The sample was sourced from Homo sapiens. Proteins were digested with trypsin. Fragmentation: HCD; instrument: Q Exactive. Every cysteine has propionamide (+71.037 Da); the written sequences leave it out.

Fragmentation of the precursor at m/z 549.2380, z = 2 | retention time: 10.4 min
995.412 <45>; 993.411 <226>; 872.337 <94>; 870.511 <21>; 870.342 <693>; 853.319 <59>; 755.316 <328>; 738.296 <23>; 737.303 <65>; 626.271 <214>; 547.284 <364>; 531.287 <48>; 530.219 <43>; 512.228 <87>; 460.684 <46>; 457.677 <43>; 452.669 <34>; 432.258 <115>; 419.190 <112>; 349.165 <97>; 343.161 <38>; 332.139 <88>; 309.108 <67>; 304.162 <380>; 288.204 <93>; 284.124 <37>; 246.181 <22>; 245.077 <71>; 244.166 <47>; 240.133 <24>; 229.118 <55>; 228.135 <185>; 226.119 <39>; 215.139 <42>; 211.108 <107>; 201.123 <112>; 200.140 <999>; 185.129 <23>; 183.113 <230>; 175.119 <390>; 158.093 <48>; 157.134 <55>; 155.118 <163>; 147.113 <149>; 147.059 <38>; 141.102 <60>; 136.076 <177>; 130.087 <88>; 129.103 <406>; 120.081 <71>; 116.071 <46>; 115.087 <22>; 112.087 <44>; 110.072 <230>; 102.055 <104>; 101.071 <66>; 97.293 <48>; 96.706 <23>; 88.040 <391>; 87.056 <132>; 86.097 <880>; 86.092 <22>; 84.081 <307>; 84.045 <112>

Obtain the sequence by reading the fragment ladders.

Precursor record: m/z 549.2380 | charge 2+ | neutral mass 1096.461 Da.

y ladder (C-terminus first), start = water + proton (19.018):
y1 175.119: +156.101 = R
y2 349.165: +174.046 = C(+71.04)
y3 512.228: +163.063 = Y
y4 626.271: +114.043 = N
y5 755.316: +129.045 = E
y6 870.342: +115.026 = D
Intact peptide (MH+) less the final y ion: 227.13 = a gap, perhaps A + R, or L/I + N, or Q + V

For the b series, read from the N-terminus and start from a proton (1.007):
b2 228.135: +227.128 = a gap, perhaps A + R, or L/I + N, or Q + V
b3 343.161: +115.026 = D

What the steps support is [gap 227.128]DENYCR; they leave the rest open.

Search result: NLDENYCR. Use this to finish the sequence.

The gap of 227.128 is NL, calculated 227.127.
Calculated mass 1096.461 Da; observed 1096.461 Da.

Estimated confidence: secure, 99%
Labelled peaks:
200.140 a2
86.097 imm L/I
870.342 y6
88.040 imm D
175.119 y1
755.316 y5
626.271 y4
228.135 b2
136.076 imm Y
87.056 a1
84.045 imm E-H2O
201.123 internal LD-CO
211.108 b2-NH3
102.055 imm E
349.165 y2
332.139 y2-NH3
512.228 y3
245.077 internal DE
737.303 y5-H2O
853.319 y6-NH3
229.118 internal LD
158.093 y1-NH3
112.087 imm R-NH3
343.161 b3
738.296 y5-NH3